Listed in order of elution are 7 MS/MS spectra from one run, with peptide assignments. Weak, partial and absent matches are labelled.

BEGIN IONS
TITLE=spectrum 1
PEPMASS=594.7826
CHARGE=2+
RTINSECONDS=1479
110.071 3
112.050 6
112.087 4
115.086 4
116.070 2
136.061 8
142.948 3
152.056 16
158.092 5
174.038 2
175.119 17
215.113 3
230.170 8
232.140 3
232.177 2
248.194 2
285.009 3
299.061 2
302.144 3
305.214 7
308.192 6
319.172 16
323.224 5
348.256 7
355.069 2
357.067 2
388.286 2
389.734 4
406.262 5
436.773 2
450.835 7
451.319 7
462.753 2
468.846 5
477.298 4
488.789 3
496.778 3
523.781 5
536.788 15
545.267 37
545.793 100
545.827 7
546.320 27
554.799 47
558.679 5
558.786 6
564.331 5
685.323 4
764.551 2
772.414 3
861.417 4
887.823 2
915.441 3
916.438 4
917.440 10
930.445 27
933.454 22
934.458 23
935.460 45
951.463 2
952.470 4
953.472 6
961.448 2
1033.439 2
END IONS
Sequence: [TMTpro]-TAS[Phospho]PESGR
Reliability: near certain, 99%
Fragment matches:
precursor-H3PO4(2+)	545.793
y5	545.267
b3-H3PO4	546.320
y1	175.119
y3	319.172
intact tag	305.214
y1-NH3	158.092
b1	406.262
b2	477.298
immonium R-NH3	112.087
y7-H3PO4	685.323
y2	232.140
b5-H3PO4	772.414
y3-NH3	302.144
y2-NH3	215.113

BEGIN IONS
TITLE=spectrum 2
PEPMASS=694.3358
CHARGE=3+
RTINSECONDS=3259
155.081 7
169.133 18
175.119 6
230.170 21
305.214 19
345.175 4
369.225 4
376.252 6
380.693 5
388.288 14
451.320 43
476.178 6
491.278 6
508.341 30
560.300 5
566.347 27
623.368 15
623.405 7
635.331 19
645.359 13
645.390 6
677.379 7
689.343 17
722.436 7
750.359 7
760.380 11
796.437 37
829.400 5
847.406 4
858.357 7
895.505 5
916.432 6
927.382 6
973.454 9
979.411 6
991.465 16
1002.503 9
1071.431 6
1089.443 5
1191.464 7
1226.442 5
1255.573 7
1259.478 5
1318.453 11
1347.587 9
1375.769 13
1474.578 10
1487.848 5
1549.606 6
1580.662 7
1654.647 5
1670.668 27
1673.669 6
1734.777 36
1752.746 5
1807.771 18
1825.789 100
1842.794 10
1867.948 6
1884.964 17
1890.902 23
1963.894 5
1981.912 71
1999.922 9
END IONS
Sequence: [TMTpro]-ADS[Phospho]EASSGPVTEDK[TMTpro]
Reliability: near certain, 99%
Fragment matches:
y1	451.320
y4	796.437
y2	566.347
intact tag	305.214
b4-H3PO4	689.343
b8-H3PO4	991.465
b5-H3PO4	760.380
b5	858.357
y3-H2O	677.379
b6-H2O	927.382
b2	491.278
b8-H2O	1071.431
b1	376.252
b3-H3PO4	560.300
b8	1089.443
y5	895.505
b6-H3PO4	847.406

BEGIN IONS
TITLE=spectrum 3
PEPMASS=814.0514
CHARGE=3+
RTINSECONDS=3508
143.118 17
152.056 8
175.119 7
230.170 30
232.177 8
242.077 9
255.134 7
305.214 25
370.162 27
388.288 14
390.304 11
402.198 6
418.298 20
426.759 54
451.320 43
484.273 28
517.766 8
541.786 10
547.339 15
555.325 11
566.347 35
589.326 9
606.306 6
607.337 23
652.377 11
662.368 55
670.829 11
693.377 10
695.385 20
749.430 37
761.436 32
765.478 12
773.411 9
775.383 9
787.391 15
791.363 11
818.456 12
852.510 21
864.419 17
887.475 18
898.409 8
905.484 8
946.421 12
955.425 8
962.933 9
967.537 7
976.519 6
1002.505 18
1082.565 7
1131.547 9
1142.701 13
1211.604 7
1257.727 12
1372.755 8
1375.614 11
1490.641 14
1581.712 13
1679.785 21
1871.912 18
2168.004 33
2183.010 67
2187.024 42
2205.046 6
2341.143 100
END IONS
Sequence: [TMTpro]-AGSSPC[Carbamidomethyl]LGSSSAASS[Phospho]PPPPVSR
Reliability: very likely, 85%
Next best: [TMTpro]-AGSSPC[Carbamidomethyl]LGSSSAAS[Phospho]SPPPPVSR, long shot, 5%
The doubt is over which residue is modified.
Fragment matches for the leading candidate:
y7	749.430
intact tag	305.214
b4	607.337
b6	864.419
y8-H3PO4	818.456
y6	652.377
y5	555.325
b4-H2O	589.326
y8-H2O	898.409
y9-H3PO4	905.484
y1	175.119
y10-H3PO4	976.519

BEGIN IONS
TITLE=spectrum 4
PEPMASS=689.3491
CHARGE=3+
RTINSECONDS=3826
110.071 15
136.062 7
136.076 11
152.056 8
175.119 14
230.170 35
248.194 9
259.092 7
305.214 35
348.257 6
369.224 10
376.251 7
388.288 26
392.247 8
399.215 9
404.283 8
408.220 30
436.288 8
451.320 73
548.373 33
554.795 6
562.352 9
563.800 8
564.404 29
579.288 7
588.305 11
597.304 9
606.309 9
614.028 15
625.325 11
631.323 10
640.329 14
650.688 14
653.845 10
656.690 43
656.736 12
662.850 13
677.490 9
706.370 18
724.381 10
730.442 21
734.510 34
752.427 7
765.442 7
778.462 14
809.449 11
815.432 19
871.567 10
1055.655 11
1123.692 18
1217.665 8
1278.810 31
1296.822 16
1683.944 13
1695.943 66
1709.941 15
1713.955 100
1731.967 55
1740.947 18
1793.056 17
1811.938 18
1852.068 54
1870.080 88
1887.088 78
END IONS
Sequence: [TMTpro]-SRES[Phospho]S[Phospho]PSHGLLK[TMTpro]
Reliability: very likely, 85%
Next best: [TMTpro]-S[Phospho]RESS[Phospho]PSHGLLK[TMTpro], long shot, 5%
The doubt is over which residue is modified.
Fragment matches for the leading candidate:
y1	451.320
precursor-H3PO4(3+)	656.690
intact tag	305.214
y4	734.510
y2	564.404
immonium H	110.071
y7	1055.655
y5	871.567
y3	677.490
y5(2+)	436.288
b1	392.247

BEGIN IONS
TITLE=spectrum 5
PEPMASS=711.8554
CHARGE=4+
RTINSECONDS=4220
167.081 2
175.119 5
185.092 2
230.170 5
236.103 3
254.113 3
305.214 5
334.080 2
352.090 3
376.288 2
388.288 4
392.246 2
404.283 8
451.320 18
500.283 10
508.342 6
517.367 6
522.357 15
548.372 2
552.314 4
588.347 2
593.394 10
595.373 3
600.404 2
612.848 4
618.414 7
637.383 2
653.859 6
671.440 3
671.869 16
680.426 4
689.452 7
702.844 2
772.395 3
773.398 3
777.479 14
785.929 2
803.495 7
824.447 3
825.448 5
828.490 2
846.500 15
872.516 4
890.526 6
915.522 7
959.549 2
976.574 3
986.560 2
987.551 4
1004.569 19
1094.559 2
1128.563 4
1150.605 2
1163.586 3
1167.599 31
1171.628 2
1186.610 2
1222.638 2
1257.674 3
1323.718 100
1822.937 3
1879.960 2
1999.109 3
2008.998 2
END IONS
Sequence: [TMTpro]-VGQAQDILRTDS[Phospho]HDGETEGK[TMTpro]
Reliability: likely, 65%
Next best: [TMTpro]-VGQAQDILRT[Phospho]DSHDGETEGK[TMTpro], long shot, 25%
The doubt is over which residue is modified.
Fragment matches for the leading candidate:
y1	451.320
b1	404.283
y2	508.342
intact tag	305.214
b14-H3PO4	1822.937
b16-H3PO4	2008.998
a1	376.288
b15-H3PO4	1879.960
y3	637.383
b12-H3PO4(2+)	785.929

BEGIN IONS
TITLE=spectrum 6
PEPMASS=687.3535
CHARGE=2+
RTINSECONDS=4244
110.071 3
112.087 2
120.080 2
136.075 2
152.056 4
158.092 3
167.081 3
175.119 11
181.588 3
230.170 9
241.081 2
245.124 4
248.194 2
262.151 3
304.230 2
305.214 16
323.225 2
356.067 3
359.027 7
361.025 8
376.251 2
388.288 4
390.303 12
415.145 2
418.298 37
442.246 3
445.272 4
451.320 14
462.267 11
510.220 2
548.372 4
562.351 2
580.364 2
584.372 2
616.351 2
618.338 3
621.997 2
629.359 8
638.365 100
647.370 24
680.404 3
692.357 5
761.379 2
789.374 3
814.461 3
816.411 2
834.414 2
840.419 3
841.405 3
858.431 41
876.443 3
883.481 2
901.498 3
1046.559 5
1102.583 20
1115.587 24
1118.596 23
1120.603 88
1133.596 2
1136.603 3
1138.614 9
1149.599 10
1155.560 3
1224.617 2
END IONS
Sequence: [TMTpro]-LPS[Phospho]TESLSR
Reliability: near certain, 98%
Fragment matches:
precursor-H3PO4(2+)	638.365
y8-H3PO4	858.431
b1	418.298
intact tag	305.214
a1	390.303
y4	462.267
y1	175.119
y6	692.357
y2-NH3	245.124
y1-NH3	158.092
b5-H3PO4	814.461
y2	262.151
b6-H3PO4	901.498
y7-H3PO4	761.379
b3-H3PO4	584.372
immonium R-NH3	112.087

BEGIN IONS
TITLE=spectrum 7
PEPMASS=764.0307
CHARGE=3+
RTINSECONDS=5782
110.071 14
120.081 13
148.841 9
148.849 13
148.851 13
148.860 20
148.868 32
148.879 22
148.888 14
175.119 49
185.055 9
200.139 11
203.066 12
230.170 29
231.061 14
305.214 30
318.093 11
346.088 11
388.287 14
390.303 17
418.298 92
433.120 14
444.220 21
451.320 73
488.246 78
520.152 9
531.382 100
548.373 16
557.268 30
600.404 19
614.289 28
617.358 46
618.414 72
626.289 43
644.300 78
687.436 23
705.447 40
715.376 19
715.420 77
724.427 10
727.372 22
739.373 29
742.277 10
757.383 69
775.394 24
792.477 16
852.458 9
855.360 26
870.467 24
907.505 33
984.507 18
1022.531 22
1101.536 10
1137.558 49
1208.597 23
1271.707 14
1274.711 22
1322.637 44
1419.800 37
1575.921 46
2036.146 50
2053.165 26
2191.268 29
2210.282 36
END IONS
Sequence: [TMTpro]-LLSSSDDDANILSS[Phospho]PTDR
Reliability: near certain, 98%
Fragment matches:
b2	531.382
b1	418.298
y4	488.246
y6-H3PO4	644.300
b3	618.414
y7-H3PO4	757.383
y1	175.119
b8	1137.558
b10	1322.637
b4	705.447
b6	907.505
intact tag	305.214
y5-H3PO4	557.268
y7	855.360
y8-H3PO4	870.467
b9	1208.597
b4-H2O	687.436
b7	1022.531
b3-H2O	600.404
y9-H3PO4	984.507
a1	390.303
b5	792.477
internal-SDDD	433.120
internal-DD	231.061
internal-SD	203.066
internal-SDD	318.093
internal-DDD	346.088
y6	742.277
internal-SD-H2O	185.055

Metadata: Species: Mus musculus. Digestion protease: trypsin. These spectra were measured on Orbitrap Fusion Lumos.